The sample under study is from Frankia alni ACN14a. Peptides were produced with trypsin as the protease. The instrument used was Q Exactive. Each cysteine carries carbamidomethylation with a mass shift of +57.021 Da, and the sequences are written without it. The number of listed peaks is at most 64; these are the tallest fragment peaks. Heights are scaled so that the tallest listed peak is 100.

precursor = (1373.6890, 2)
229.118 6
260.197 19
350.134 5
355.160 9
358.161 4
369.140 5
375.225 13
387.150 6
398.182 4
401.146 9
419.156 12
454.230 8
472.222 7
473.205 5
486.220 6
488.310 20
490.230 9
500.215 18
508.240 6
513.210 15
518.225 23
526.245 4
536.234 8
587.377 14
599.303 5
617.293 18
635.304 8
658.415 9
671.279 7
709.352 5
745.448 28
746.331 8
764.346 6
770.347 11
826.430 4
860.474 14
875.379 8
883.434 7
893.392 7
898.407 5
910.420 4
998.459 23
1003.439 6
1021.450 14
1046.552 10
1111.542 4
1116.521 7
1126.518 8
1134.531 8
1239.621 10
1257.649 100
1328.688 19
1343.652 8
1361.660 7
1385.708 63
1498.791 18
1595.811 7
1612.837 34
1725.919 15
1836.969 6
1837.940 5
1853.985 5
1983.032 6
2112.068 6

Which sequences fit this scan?
1. EGYSVVEEQINLGAPNWDSAVLDLK, 0.99

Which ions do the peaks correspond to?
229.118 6 VE internal
260.197 19 y2
350.134 5 b3
355.160 9 ?
358.161 4 VEE internal
369.140 5 EEQ-H2O internal
375.225 13 y3
387.150 6 EEQ internal
398.182 4 PNW internal
401.146 9 ?
419.156 12 b4-H2O
454.230 8 ?
472.222 7 ?
473.205 5 ?
486.220 6 VEEQ internal
488.310 20 y4
490.230 9 ?
500.215 18 ?
508.240 6 a5
513.210 15 PNWD internal
518.225 23 b5-H2O
526.245 4 ?
536.234 8 b5
587.377 14 y5
599.303 5 ?
617.293 18 b6-H2O
635.304 8 b6
658.415 9 y6
671.279 7 PNWDSA internal
709.352 5 ?
745.448 28 y7
746.331 8 b7-H2O
764.346 6 b7
770.347 11 ?
826.430 4 ?
860.474 14 y8
875.379 8 b8-H2O
883.434 7 ?
893.392 7 b8
898.407 5 ?
910.420 4 ?
998.459 23 ?
1003.439 6 b9-H2O
1021.450 14 b9
1046.552 10 y9
1111.542 4 ?
1116.521 7 b10-H2O
1126.518 8 ?
1134.531 8 b10
1239.621 10 ?
1257.649 100 y11
1328.688 19 y12
1343.652 8 b12-H2O
1361.660 7 b12
1385.708 63 y13
1498.791 18 y14
1595.811 7 y15-NH3
1612.837 34 y15
1725.919 15 y16
1836.969 6 ?
1837.940 5 ?
1853.985 5 y17
1983.032 6 y18
2112.068 6 y19

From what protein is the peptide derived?
Leu/Ile/Val/Thr-binding protein putative signal peptide (FRAAL1482, Q0RQN5), residues 227 to 251.

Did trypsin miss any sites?
No missed sites.